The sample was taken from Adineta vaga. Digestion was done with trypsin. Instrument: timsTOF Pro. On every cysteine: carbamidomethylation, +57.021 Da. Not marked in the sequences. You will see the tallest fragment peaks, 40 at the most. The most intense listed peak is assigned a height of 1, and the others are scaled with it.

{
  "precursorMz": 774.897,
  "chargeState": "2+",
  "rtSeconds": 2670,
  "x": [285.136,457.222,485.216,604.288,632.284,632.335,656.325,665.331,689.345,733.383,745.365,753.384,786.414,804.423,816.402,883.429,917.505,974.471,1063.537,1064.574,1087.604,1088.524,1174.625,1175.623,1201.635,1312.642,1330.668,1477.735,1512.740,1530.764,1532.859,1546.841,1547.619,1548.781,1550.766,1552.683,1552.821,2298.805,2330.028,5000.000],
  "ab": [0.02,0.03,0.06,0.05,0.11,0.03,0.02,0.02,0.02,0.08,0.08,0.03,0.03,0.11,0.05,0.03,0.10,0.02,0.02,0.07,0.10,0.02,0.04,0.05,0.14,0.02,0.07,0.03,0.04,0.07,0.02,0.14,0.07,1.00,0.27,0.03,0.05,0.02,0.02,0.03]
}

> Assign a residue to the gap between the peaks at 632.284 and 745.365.
Observed 113.081, residue mass 113.084, matched to leucine or isoleucine (L/I).

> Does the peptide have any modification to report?
No, nothing to report.

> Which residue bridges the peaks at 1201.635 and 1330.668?
A difference of 129.033 is observed; it matches glutamate (E), residue mass 129.043.

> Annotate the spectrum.
y6 = 632.335 | y7 +T = 733.383 | y8 +A = 804.423 | y9 +L = 917.505 | y10 +F = 1064.574 | y11 +H = 1201.635 | y12 +E = 1330.668 | y13 +F = 1477.735 | b4 = 485.216 | b5 +F = 632.284 | b6 +L = 745.365 | b7 +A = 816.402 | b9 +TG = 974.471 | b10 +N = 1088.524 | y8-H2O = 786.414 | a4 = 457.222 | a5 = 604.288 | prec = 1548.781

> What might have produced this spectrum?
AFEHFLATGNLNSK - confident, 99%

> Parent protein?
DNA-directed RNA polymerase subunit beta (XAT740_LOCUS36583, A0A815P959, Adineta ricciae), residues 339 to 352; number of other genes with the same peptide: 8.

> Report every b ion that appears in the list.
b4, b5, b6, b7, b9 and b10.